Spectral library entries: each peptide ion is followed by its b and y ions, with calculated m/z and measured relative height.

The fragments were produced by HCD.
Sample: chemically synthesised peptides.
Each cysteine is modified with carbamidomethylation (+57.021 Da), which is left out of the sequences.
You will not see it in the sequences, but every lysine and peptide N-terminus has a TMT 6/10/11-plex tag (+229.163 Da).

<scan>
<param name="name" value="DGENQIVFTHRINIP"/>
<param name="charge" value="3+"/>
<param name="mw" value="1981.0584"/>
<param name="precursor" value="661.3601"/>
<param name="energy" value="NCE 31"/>
<productMz>345.197 375.224 425.748 531.261 548.817 612.383 645.304 685.849 749.442 773.363 850.489 886.447 985.515 997.558 1096.626</productMz>
<rel_int>0.08 0.23 0.15 0.31 0.15 0.38 0.23 0.08 0.38 1.00 0.31 0.38 0.15 0.46 0.23</rel_int>
<ion>"b1" "y6^2+" "y7^2+" "b3" "y9^2+" "y5" "b4" "b10^2+" "y6" "b5" "y7" "b6" "b7" "y8" "y9"</ion>
</scan>

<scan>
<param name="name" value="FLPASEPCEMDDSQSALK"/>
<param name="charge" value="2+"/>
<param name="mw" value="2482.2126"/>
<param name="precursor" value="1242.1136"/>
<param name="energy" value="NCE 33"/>
<productMz>376.276 377.239 489.360 490.323 560.397 587.375 647.429 658.413 745.445 775.488 805.374 862.520 874.487 977.547 997.456 1092.573 1223.614 1609.740 1993.904 1994.867</productMz>
<rel_int>0.40 0.71 0.14 1.00 0.11 0.03 0.17 0.14 0.14 0.06 0.06 0.31 0.37 0.11 0.09 0.09 0.06 0.11 0.06 0.06</rel_int>
<ion>"y1" "b1" "y2" "b2" "y3" "b3" "y4" "b4" "b5" "y5" "y12^2+" "y6" "b6" "y7" "y16^2+" "y8" "y9" "y12" "y16" "b16"</ion>
</scan>

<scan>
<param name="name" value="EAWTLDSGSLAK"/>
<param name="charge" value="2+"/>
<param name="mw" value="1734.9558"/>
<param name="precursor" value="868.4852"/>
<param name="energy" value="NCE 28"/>
<productMz>359.213 376.276 430.250 447.313 560.397 616.329 647.429 689.382 704.450 717.377 791.482 830.461 906.509 945.488 1019.593 1032.520 1089.541 1120.641 1176.573 1289.657 1306.720 1360.695 1377.758</productMz>
<rel_int>0.50 0.48 0.53 0.30 0.12 0.44 0.11 0.04 0.18 0.35 1.00 0.28 0.39 0.93 0.26 0.11 0.04 0.39 0.09 0.12 0.26 0.17 0.22</rel_int>
<ion>"b1" "y1" "b2" "y2" "y3" "b3" "y4" "y11^2+" "y5" "b4" "y6" "b5" "y7" "b6" "y8" "b7" "b8" "y9" "b9" "b10" "y10" "b11" "y11"</ion>
</scan>

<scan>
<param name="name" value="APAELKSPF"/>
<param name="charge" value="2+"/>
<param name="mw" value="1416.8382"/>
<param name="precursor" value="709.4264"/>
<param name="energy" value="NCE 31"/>
<productMz>263.139 301.207 350.171 398.260 469.297 534.845 559.326 578.361 598.340 626.887 707.429 711.424 820.513 949.556 1020.593 1068.682 1117.646 1155.714</productMz>
<rel_int>0.06 0.67 0.02 0.01 0.04 0.23 0.12 0.41 0.12 0.02 0.13 0.05 0.13 0.06 0.06 0.03 1.00 0.01</rel_int>
<ion>"y2" "b1" "y3" "b2" "b3" "b6^2+" "y8^2+" "b7^2+" "b4" "b8^2+" "y4" "b5" "y5" "y6" "y7" "b6" "y8" "b7"</ion>
</scan>